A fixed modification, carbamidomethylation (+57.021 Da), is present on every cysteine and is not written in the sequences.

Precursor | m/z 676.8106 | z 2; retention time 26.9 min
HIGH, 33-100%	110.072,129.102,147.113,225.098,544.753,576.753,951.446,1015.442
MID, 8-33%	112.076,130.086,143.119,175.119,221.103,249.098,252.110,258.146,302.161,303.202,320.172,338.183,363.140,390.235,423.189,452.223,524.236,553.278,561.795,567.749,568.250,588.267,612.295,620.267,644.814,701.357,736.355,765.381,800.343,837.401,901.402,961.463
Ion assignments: 147.11 is y1 +K; 423.19 is y3 +M[Oxidation]E; 524.24 is y4 +T; 800.34 is y6 +FE; 901.40 is y7 +T; 1015.44 is y8 +N; 576.75 is y9++ +H; 620.27 is y10++ +S; 338.18 is b3 +ISH; 452.22 is b4 +N; 553.28 is b5 +T; 129.10 is y1-H2O; 130.09 is y1-NH3; 258.15 is y2-H2O; 736.36 is y6-CH4SO; 837.40 is y7-CH4SO; 951.45 is y8-CH4SO; 544.75 is y9-CH4SO++; 567.75 is y9-H2O++; 568.25 is y9-NH3++; 588.27 is y10-CH4SO++; 320.17 is b3-H2O; 644.81 is p-CH4SO++; 225.10 is internal SH; 252.11 is internal HN; 110.07 is H immonium
Interpretation: ISHNTFETM[Oxidation]EK
Estimated probability: 99%
Runners-up: nothing close
Molecular formula: C57H89N15O21S
Error: -0.9 ppm
Explained intensity: 76%
Bond coverage: 8 of 10
Protein match: Ryanodine receptor (RyR, Q24498)
Protein positions: 1281-1291
Protein's organism: Drosophila melanogaster
Precursor neutral mass: 1351.607 Da
Order not fixed by the main ion series: F6-E7, M9-E10

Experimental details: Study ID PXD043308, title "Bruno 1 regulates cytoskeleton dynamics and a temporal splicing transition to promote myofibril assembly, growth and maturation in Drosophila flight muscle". This one is from Drosophila melanogaster. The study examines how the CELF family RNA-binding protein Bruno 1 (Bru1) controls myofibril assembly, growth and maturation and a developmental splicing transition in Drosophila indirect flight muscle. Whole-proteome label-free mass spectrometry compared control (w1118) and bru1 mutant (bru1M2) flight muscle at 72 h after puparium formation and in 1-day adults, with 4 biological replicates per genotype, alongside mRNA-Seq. Sample conditions: material: flight muscle. Proteins were cut into peptides with trypsin. Acquisition details: instrument Q Exactive HF, fragmentation HCD.